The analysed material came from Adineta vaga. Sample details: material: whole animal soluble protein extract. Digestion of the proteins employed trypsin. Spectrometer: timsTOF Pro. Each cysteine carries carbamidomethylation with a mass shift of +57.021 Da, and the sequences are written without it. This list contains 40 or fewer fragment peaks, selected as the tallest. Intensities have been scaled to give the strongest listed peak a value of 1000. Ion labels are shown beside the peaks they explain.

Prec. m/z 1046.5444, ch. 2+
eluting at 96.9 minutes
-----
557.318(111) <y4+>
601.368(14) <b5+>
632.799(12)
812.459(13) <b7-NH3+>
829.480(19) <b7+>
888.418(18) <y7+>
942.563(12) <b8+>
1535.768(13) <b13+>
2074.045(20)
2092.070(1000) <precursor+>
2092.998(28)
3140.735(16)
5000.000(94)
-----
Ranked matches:
  FILNLLDLFDSEDPRER (prob. 90%)
PTMs: none; Chemical formula: C94H146N24O30; Explained intensity: 88%; Order not shown by the fragments: F1-L5, L6-D7, F9-D10, S11-D13, P14-R17